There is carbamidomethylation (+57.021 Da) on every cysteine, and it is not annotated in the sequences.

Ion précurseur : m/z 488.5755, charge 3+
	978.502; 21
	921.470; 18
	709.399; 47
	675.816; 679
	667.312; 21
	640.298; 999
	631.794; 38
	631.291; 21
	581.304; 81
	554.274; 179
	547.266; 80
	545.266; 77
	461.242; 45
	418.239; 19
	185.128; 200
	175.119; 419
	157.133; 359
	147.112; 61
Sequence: LAGEDGPDKYKDR
Confidence: very high
Mods: none | Elemental formula: C62H98N18O23 | Monoisotopic mass: 1462.7052 Da | Mass error: -0.4 ppm | Intensity explained: 89% | Cleavages seen: 10 of 12 | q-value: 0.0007 | Precursor neutral mass: 1462.705 Da | Stretches of unproven order: G3-E4, K11-D12
Fragment matches: [(157.133, "a2"), (175.119, "y1"), (185.128, "b2"), (418.239, "y3"), (461.242, "y7²⁺"), (547.266, "y9²⁺"), (581.304, "y4"), (631.291, "y11-H2O²⁺"), (640.298, "b7"), (675.816, "y12²⁺"), (709.399, "y5"), (921.470, "y7"), (978.502, "y8")]

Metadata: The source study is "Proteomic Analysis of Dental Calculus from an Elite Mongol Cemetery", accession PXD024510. Conditions of this sample: organism: Homo sapiens; material: dental calculus (archaeological); extract: SP3 protein extraction, trypsin digest. Protein cleavage by trypsin. Mass spectrometer: Q Exactive.